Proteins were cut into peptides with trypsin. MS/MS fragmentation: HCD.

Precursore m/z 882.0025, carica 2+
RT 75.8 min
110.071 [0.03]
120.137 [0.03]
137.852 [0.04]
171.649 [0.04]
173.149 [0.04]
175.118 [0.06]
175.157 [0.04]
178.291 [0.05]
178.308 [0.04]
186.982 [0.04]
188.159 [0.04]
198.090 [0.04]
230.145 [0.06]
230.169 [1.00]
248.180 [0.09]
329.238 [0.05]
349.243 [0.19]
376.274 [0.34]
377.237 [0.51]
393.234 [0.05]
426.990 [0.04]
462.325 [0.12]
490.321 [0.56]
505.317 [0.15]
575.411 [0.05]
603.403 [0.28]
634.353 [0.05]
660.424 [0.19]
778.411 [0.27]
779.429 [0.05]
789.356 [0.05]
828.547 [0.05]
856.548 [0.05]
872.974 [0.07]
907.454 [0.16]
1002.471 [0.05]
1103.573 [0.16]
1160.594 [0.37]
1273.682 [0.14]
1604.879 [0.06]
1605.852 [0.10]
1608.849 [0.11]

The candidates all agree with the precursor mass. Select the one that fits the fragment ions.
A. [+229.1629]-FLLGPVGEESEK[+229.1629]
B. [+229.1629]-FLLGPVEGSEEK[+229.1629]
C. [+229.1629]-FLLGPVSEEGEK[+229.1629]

Choose B, [+229.1629]-FLLGPVEGSEEK[+229.1629].

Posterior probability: 0.99
Peak labels:
  376.27 y_1
  505.32 y_2
  634.35 y_3
  778.41 y_5
  907.45 y_6
  1103.57 y_8
  1160.59 y_9
  1273.68 y_10
  377.24 b_1
  490.32 b_2
  603.40 b_3
  660.42 b_4
  856.55 b_6
  349.24 a_1
  462.33 a_2
  575.41 a_3
  828.55 a_6
  230.17 intact tag